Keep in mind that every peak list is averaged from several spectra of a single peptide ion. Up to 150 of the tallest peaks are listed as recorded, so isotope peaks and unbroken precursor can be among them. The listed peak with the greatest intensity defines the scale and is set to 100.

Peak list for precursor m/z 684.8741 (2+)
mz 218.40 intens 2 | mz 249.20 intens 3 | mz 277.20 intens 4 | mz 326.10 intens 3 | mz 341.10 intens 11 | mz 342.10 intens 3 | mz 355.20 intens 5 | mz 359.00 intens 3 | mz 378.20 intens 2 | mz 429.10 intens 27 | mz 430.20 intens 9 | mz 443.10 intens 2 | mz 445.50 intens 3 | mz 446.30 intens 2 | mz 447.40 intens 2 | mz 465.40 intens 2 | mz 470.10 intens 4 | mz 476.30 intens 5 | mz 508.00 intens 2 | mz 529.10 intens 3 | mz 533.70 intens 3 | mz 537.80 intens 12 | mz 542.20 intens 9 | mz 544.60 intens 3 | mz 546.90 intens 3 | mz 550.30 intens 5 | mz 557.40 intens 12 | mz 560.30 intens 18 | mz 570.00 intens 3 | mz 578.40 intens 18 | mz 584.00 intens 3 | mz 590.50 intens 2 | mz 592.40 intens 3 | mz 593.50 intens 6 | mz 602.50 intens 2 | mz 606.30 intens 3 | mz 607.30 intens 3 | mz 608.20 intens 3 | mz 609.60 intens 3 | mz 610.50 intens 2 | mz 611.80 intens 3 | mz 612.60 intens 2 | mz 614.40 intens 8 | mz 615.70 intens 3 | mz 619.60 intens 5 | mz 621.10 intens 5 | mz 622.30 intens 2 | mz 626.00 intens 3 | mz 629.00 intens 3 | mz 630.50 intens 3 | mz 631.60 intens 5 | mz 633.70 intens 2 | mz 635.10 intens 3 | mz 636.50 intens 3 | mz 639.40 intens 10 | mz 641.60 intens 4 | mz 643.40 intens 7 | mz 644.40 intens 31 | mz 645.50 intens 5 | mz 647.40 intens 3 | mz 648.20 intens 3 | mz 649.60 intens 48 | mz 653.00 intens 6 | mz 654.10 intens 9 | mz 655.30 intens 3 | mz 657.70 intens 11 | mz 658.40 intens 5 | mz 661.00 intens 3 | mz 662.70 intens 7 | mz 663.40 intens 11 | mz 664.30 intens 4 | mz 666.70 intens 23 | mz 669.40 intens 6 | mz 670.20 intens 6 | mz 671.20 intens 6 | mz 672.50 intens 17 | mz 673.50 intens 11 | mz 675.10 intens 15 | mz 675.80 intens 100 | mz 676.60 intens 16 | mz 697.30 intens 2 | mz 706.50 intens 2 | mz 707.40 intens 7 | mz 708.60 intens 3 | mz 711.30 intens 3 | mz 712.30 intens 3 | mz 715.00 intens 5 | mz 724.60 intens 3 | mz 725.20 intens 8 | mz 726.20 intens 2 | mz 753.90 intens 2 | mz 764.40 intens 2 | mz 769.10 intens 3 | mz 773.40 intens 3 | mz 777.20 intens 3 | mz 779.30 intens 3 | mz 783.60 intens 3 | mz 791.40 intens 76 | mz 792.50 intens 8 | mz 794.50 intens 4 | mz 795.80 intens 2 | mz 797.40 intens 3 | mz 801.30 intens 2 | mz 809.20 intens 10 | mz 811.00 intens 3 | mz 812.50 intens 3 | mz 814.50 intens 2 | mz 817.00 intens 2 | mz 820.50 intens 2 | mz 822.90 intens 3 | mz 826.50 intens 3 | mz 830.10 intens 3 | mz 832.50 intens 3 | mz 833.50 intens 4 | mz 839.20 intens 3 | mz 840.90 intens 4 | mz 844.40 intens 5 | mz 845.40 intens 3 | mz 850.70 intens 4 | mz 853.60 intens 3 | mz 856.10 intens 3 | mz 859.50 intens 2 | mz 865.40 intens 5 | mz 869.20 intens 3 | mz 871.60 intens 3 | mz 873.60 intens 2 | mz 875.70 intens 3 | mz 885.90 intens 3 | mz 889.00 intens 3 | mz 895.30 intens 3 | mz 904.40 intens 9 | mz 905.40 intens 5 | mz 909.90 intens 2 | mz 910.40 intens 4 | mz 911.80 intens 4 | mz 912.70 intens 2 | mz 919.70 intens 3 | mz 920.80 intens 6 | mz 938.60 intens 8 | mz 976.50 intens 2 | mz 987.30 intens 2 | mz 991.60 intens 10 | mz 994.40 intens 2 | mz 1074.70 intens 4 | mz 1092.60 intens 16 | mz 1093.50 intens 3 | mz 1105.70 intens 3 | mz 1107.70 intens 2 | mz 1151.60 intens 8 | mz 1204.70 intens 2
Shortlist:
1. LYTSLFSPEIAK - 0.99
Modifications: none | Theoretical neutral mass: 1367.7337 Da | Share of listed intensity explained: 36% | Bond coverage: 7 of 11 | Order taken from the database: L1-Y2, P8-I10, A11-K12
Assignments: 557.40 -> y5, 644.40 -> y6, 791.40 -> y7, 904.40 -> y8, 991.60 -> y9, 1092.60 -> y10, 277.20 -> b2, 378.20 -> b3, 578.40 -> b5, 812.50 -> b7, 1151.60 -> b10, 537.80 -> y10-H2O²⁺, 560.30 -> b5-H2O, 707.40 -> b6-H2O, 1204.70 -> b11-H2O, 249.20 -> a2, 675.80 -> precursor-H2O²⁺, 645.50 -> y6 iso1, 708.60 -> b6-H2O iso1, 792.50 -> y7 iso1, 905.40 -> y8 iso1, 1093.50 -> y10 iso1

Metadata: The sample is from Schizosaccharomyces pombe. Fragmentation: CID. The fragment scans are low resolution (about ±0.5 m/z).